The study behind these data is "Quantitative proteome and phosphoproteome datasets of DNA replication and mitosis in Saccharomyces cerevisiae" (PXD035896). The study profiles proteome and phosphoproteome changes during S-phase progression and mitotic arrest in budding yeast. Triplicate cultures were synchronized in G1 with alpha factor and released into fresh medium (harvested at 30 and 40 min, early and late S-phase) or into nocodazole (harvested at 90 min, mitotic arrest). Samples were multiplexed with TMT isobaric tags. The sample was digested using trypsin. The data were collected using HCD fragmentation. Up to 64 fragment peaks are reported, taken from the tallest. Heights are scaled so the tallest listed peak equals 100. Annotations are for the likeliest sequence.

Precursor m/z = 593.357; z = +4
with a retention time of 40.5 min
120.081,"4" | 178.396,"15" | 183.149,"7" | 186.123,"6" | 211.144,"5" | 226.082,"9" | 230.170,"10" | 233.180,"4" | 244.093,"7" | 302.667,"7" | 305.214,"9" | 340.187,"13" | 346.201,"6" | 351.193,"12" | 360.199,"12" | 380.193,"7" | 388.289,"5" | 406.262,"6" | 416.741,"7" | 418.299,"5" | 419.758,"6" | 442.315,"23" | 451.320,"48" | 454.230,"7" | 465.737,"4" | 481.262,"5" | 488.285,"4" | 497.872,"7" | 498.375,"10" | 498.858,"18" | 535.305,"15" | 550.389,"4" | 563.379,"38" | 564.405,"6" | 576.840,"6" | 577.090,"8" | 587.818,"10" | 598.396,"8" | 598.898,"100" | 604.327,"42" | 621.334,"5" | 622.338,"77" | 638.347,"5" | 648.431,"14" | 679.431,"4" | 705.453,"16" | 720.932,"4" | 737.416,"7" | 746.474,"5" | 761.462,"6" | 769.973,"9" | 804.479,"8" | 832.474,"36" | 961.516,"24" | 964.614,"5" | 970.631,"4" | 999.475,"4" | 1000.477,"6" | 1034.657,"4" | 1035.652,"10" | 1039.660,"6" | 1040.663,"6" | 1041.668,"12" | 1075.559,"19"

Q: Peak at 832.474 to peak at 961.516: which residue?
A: gap=129.042; residue=glutamate (E); residue mass=129.043

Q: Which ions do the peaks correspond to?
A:
- y1+, 451.32
- y2++, 442.32
- y3++, 498.86
- y4++, 563.38
- y5++, 598.90
- y6++, 648.43
- y7++, 705.45
- y8++, 769.97
- b1+, 406.26
- b2+, 535.31
- b3+, 622.34
- b5+, 832.47
- b6+, 961.52
- b7+, 1075.56
- y8-NH3++, 761.46
- b3-H2O+, 604.33
- a5+, 804.48
- int(PL-CO), 183.15
- int(PL), 211.14
- int(EN-H2O), 226.08
- int(EN), 244.09
- int(PLE), 340.19
- int(PLEN), 454.23
- int(AELK(+304.21)), 746.47
- tag ion, 305.21

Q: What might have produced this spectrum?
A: (+304.21)-TESPLENVAELK(+304.21)K(+304.21) - 99%

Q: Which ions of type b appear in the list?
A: b1, b2, b3, b5, b6 and b7.